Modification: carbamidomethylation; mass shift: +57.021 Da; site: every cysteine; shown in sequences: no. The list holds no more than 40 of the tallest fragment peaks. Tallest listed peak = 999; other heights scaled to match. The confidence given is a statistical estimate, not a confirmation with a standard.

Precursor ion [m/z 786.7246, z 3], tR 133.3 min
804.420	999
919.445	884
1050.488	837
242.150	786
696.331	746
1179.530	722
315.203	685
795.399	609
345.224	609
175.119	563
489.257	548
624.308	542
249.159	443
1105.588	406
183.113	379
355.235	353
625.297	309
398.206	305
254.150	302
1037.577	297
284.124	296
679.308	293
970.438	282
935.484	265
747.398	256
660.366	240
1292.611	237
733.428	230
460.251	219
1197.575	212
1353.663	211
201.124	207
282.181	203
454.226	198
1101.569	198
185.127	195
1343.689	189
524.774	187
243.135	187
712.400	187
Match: QNPADVAVLSALEMDGSTVDAVR - 99%
PTMs: none
Molecular formula: C98H164N28O37S
Precursor mass error: -0.6 ppm
Intensity explained: 57%
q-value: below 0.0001
Protein match: Elongation factor Ts (tsf, Q1LNF7)
Residues: 103-125
Species: Cupriavidus metallidurans
Precursor neutral mass: 2357.152 Da
Labelled peaks: 175.119 (y1) | 183.113 (int. LS-H2O) | 185.127 (int. AL) | 201.124 (int. LS) | 243.135 (int. LE) | 284.124 (int. PAD) | 345.224 (y3) | 454.226 (int. PADVA) | 460.251 (y4) | 625.297 (b6) | 660.366 (y6) | 679.308 (b7-NH3) | 696.331 (b7) | 747.398 (y7) | 795.399 (b8) | 804.420 (y8) | 919.445 (y9) | 1050.488 (y10) | 1179.530 (y11) | 1292.611 (y12)
Likely also present: LYNFLGLSVGVNLSQMPHDQK, 3+, precursor 787.41. Ions: 624.308 (y5) | 970.438 (y8) | 1197.575 (y10) | 1353.663 (y12)

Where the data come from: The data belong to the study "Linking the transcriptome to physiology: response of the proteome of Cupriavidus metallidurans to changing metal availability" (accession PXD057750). Taxonomy: Cupriavidus metallidurans CH34. Experimental condition: medium: Tris-buffered mineral salt medium with sodium gluconate. Protease: trypsin. Recorded with HCD fragmentation (instrument: Orbitrap Exploris 480).